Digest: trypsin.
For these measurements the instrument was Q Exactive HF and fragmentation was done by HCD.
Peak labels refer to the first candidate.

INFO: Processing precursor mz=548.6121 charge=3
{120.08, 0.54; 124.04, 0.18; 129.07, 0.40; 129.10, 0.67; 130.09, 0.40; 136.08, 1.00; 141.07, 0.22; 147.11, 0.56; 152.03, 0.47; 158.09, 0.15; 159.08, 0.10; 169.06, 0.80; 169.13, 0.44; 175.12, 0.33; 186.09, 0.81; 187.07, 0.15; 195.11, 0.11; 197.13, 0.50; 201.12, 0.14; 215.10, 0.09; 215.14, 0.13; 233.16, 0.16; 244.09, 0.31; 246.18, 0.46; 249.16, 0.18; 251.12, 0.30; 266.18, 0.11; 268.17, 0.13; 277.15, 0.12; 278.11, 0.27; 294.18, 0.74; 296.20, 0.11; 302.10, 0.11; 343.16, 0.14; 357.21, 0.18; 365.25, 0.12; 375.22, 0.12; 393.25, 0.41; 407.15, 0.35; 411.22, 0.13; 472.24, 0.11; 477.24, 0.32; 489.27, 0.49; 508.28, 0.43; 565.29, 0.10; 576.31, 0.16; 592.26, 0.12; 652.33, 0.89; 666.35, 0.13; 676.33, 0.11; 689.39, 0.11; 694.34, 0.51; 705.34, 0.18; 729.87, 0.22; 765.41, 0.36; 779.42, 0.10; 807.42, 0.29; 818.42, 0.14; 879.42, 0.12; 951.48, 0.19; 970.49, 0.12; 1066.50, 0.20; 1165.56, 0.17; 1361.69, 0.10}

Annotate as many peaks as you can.
147.11 -> y1 +K | 246.18 -> y2 +V | 375.22 -> y3 +E | 489.27 -> y4 +N | 652.33 -> y5 +Y | 765.41 -> y6 +L | 951.48 -> y8 +GE | 1066.50 -> y9 +D | 1165.56 -> y10 +V | 1361.69 -> y12 +PV | 729.87 -> y13(2+) +P | 186.09 -> b2 +GQ | 879.42 -> b9 | 129.10 -> y1-H2O | 130.09 -> y1-NH3 | 357.21 -> y3-H2O | 472.24 -> y4-NH3 | 169.06 -> b2-NH3 | 676.33 -> b7-NH3 | 158.09 -> a2 | 159.08 -> int GE-CO | 169.13 -> int PV-CO | 187.07 -> int GE | 195.11 -> int PP | 197.13 -> int PV | 215.10 -> int VD | 244.09 -> int NE | 249.16 -> int LY-CO | 277.15 -> int LY | 278.11 -> int YN | 294.18 -> int PPV | 296.20 -> int PVV | 302.10 -> int DGE | 343.16 -> int NEV | 393.25 -> int PPVV | 407.15 -> int YNE | 411.22 -> int PVVD | 508.28 -> int PPVVD | 565.29 -> int PPVVDG | 136.08 -> immonium Y

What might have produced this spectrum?
GQPPVVDGELYNEVK
Estimated confidence: 0.99
Could also be: none close

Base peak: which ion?
It is immonium Y at m/z 136.08: the immonium ion of tyrosine.

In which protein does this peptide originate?
Nuclear migration protein nudC (Nudc, O35685), residues 214 to 228.